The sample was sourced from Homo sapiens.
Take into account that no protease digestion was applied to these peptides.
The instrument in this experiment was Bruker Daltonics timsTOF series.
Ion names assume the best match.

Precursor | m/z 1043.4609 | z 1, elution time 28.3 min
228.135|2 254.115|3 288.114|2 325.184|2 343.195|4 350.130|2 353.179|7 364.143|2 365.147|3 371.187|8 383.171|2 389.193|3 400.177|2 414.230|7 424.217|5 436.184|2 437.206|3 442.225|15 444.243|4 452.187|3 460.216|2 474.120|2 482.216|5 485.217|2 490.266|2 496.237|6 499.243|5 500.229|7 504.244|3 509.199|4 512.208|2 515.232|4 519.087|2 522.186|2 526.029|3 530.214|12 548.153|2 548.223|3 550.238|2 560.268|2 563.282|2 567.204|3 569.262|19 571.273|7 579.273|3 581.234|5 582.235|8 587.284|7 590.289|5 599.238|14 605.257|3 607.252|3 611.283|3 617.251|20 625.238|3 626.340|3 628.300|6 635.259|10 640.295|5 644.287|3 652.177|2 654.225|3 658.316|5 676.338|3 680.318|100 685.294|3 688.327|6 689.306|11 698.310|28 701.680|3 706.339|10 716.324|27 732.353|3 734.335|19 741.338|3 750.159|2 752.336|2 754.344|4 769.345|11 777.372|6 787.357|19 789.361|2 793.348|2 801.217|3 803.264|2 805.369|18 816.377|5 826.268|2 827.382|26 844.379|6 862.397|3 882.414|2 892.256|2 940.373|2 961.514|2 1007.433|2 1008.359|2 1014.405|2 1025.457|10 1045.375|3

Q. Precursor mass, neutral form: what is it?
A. It is 1042.454 Da, since (m/z − 1.00728) × 1 gives that value.

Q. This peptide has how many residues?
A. Length: 10 residues.

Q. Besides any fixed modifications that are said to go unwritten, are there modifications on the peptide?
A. None to report.

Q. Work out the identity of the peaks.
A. {"y5": 496.237, "y7": 680.318, "y8": 827.382, "b3": 364.143, "b5": 548.223, "b6": 635.259, "b7": 734.335, "b8": 805.369, "b9": 862.397, "b5-H2O": 530.214, "b6-H2O": 617.251, "b7-H2O": 716.324, "b8-H2O": 787.357, "b9-H2O": 844.379, "a7": 706.339, "a8": 777.372, "p-H2O": 1025.457, "int. VAG": 228.135, "int. PSSV": 371.187, "int. PSSVA": 442.225, "int. PSSVAG": 499.243}

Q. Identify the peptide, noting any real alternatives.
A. ESFPSSVAGY
Probability: 0.99

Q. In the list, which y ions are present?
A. y5, y7 and y8.

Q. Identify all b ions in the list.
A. b3, b5, b6, b7, b8 and b9.

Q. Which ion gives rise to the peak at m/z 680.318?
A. Assignment for m/z 680.318: y7, i.e. the last 7 residues (PSSVAGY), charge 1+.